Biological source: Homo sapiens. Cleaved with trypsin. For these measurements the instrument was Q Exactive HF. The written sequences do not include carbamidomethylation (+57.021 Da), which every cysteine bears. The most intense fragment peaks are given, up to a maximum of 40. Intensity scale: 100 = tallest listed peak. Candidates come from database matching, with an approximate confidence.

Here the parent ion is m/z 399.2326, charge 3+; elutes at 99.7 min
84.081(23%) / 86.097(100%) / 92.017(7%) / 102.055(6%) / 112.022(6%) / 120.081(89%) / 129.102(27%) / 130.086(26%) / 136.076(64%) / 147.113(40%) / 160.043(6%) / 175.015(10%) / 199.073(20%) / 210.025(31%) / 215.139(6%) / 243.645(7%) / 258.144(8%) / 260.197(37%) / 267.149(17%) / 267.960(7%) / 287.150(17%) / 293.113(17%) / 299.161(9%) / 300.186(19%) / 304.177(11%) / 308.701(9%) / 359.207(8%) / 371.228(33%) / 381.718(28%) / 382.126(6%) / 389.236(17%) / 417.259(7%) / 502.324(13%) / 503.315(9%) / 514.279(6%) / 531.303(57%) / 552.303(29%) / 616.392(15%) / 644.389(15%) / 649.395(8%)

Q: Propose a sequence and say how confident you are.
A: FRLNLYELK
How sure: 99%

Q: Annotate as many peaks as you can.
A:
* 147.113 = y1
* 260.197 = y2
* 389.236 = y3
* 552.303 = y4
* 304.177 = b2
* 417.259 = b3
* 531.303 = b4
* 644.389 = b5
* 129.102 = y1-H2O
* 130.086 = y1-NH3
* 371.228 = y3-H2O
* 287.150 = b2-NH3
* 514.279 = b4-NH3
* 616.392 = a5
* 293.113 = int(YE)
* 84.081 = Imm-K-NH3
* 86.097 = Imm-L/I
* 102.055 = Imm-E
* 120.081 = Imm-F
* 136.076 = Imm-Y

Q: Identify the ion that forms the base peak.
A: m/z 86.097, ion Imm-L/I, the immonium ion of leucine or isoleucine.

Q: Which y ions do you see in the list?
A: y1, y2, y3 and y4.

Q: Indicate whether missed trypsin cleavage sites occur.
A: missed=1; after R2.